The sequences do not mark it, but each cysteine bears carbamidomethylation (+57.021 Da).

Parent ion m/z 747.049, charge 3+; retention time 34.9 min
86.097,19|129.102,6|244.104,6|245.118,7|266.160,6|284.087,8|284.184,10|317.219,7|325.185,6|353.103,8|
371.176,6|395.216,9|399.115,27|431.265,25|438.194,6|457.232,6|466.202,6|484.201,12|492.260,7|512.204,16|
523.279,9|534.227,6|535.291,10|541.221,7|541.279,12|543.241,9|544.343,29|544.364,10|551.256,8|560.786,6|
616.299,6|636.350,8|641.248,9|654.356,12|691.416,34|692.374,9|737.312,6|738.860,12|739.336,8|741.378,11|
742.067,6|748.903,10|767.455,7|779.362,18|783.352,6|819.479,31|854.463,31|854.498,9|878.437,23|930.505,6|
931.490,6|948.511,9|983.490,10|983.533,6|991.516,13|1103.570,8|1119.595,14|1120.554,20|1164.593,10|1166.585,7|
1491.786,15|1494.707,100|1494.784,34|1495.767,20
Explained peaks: {"imm L/I": 86.097, "y1-H2O": 129.102, "b10 2+": 560.786, "y10-NH3 2+": 616.299, "y5": 691.416, "precursor-NH3 3+": 741.378, "y6": 819.479, "b8": 878.437, "b9": 991.516, "y9": 1119.595, "b10": 1120.554}
Possible sequences:
1. THIGERSPIENADQLQRFK (90%)
Formula: C96H155N31O31 | Explained intensity: 22% | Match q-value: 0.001 | Stretches of unproven order: T1-P8, N11-D13, L15-K19

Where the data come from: Source organism: Schistosoma haematobium. Experimental condition: run type: fraction series; strain: Egyptian strain; extract: OFFGEL fraction, trypsin digest; fraction: 7. Proteolysis was carried out with trypsin. Instrument used: TripleTOF 5600.